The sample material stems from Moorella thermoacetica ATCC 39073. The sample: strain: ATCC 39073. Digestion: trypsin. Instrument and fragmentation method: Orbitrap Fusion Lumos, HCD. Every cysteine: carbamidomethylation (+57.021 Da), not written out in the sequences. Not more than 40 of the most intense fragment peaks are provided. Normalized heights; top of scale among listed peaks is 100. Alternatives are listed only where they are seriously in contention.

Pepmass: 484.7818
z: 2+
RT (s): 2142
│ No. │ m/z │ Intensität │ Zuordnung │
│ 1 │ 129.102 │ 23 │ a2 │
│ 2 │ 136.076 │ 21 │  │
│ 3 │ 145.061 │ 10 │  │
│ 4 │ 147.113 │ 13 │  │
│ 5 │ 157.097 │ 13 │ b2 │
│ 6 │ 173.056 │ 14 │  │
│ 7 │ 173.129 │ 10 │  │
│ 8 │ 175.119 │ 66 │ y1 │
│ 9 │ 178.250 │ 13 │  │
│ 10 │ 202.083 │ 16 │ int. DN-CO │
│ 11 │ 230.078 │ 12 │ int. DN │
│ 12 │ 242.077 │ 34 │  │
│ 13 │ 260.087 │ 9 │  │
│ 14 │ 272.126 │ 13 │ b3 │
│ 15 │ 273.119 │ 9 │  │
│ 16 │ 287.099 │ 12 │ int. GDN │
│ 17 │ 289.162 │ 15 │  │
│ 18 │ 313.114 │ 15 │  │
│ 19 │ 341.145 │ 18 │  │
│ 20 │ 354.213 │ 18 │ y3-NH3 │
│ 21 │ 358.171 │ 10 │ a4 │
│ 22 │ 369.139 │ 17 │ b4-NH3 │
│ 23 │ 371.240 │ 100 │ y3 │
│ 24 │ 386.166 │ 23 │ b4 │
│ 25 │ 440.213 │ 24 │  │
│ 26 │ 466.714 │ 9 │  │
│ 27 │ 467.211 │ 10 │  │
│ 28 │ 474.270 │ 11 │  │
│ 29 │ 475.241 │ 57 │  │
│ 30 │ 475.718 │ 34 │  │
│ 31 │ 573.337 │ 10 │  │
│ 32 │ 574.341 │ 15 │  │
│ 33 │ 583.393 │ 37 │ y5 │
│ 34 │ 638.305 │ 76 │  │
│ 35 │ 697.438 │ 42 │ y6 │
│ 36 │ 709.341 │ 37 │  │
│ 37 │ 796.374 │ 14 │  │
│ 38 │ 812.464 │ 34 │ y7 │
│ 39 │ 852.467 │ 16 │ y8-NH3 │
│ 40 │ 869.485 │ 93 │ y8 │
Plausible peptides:
1) VGDNVLPVR - 0.99
Theoretical neutral mass: 967.5451 Da; Precursor error: +4.1 ppm; Explained intensity: 53%; Bonds covered: 6 of 8; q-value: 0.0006; Precursor neutral mass: 967.549 Da; Stretches of unproven order: V5-L6, P7-V8
Further peaks fit a co-eluting peptide: DGSAYWNR, 2+, precursor 484.72. Ions: b2 173.056, b3 260.087, y2 289.162, y3 475.241, y4 638.305, y5 709.341, y6 796.374